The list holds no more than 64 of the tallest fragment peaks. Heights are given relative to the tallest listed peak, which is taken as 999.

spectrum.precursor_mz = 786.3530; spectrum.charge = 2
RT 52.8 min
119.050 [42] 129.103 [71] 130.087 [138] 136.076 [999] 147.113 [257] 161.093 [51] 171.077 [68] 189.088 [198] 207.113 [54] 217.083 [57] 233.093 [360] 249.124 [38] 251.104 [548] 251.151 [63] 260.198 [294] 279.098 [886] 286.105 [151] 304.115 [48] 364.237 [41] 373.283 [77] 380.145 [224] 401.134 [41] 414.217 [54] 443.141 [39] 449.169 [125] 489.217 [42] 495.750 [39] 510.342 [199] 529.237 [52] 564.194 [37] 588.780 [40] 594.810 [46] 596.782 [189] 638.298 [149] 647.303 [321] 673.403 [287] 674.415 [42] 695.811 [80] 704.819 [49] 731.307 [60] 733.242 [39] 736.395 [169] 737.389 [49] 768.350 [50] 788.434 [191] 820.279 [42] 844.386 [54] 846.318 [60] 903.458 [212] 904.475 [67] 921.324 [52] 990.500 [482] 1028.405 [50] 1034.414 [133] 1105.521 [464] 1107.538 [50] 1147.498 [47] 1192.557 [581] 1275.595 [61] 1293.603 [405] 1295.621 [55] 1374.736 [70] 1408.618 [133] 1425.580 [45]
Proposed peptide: YDTSDSDDYHLLK
Conf.: 99%
Modifications: none | Elemental formula: C68H98N16O27 | Calculated mass: 1570.6787 Da | Intensity explained: 82% | Cleavages seen: 12 of 12
Peak assignments: 147.11 -> y1; 260.20 -> y2; 373.28 -> y3; 510.34 -> y4; 673.40 -> y5; 788.43 -> y6; 903.46 -> y7; 990.50 -> y8; 495.75 -> y8++; 1105.52 -> y9; 1192.56 -> y10; 596.78 -> y10++; 1293.60 -> y11; 647.30 -> y11++; 1408.62 -> y12; 704.82 -> y12++; 279.10 -> b2; 380.15 -> b3; 1425.58 -> b12; 129.10 -> y1-H2O; 130.09 -> y1-NH3; 1275.60 -> y11-H2O; 638.30 -> y11-H2O++; 695.81 -> y12-H2O++; 449.17 -> b4-H2O; 564.19 -> b5-H2O; 251.10 -> a2; 161.09 -> internal TS-CO; 171.08 -> internal TS-H2O; 189.09 -> internal TS; 217.08 -> internal DT; 251.15 -> internal HL; 286.11 -> internal DTS-H2O; 304.12 -> internal DTS; 364.24 -> internal HLL; 414.22 -> internal YHL; 136.08 -> imm(Y)

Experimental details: The sample derives from Homo sapiens. The spectra were recorded with HCD fragmentation.